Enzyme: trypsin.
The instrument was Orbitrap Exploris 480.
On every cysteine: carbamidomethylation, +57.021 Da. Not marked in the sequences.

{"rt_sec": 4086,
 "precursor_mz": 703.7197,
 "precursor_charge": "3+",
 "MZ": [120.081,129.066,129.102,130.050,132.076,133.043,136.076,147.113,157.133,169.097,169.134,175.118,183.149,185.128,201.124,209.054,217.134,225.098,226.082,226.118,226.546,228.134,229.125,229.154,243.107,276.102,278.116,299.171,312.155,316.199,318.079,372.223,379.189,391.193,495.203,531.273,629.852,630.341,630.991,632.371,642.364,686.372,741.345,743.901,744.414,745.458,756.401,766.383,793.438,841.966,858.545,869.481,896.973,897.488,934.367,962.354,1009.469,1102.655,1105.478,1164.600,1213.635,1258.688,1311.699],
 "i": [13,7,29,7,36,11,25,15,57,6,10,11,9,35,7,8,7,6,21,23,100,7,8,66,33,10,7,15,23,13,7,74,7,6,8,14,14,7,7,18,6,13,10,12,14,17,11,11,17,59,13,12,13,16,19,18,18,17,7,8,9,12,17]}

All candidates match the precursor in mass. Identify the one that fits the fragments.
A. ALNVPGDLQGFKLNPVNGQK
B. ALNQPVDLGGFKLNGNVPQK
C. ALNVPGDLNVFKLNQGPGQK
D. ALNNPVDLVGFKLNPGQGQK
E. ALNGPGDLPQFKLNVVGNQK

B (ALNQPVDLGGFKLNGNVPQK).

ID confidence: 99%
Ions assigned:
120.081	immonium F
129.102	y1-H2O
147.113	y1
157.133	a2
185.128	b2
228.134	internal LGG
299.171	b3
312.155	internal PVD
372.223	y3
629.852	y12(2+)
743.901	y14(2+)
756.401	y7
793.438	y15(2+)
841.966	y16(2+)
869.481	y8
897.488	y17-NH3(2+)
1258.688	y12